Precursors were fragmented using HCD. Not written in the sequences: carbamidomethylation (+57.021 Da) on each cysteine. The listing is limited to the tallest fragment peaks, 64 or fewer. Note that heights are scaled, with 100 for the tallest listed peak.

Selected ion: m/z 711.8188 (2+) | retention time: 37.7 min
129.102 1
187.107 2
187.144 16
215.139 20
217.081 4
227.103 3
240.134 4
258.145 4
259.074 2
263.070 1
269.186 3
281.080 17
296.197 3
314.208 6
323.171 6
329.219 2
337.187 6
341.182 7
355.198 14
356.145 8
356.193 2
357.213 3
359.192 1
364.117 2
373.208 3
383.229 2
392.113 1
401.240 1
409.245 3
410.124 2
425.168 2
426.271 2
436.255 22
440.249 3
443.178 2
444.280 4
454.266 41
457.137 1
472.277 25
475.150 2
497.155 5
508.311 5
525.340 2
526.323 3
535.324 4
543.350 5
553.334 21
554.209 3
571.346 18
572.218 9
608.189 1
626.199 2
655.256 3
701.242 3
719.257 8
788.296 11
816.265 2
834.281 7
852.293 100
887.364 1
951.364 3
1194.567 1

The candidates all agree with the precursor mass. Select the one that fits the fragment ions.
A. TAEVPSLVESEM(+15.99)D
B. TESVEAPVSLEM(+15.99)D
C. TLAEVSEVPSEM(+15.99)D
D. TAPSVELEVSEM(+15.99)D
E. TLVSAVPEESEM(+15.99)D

Option E.

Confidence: very strong, 99%
Peak annotations: y2 (281.080); y3 (410.124); y4 (497.155); y5 (626.199); y7 (852.293); y8 (951.364); b2 (215.139); b3 (314.208); b4 (401.240); b5 (472.277); b6 (571.346); y2-CH4SO (217.081); y2-H2O (263.070); y3-H2O (392.113); y5-H2O (608.189); y7-CH4SO (788.296); y7-H2O (834.281); y8-CH4SO (887.364); b3-H2O (296.197); b4-H2O (383.229); b5-H2O (454.266); b6-H2O (553.334); a2 (187.144); a5 (444.280); a6 (543.350); internal VS (187.107); internal PE (227.103); internal VSA-H2O (240.134); internal VSA (258.145); internal SAVP (355.198); internal PEE (356.145); internal VSAV (357.213); internal SEM(+15.99) (364.117); internal PEES (443.178); internal PEESE (572.218); internal PEESEM(+15.99) (719.257)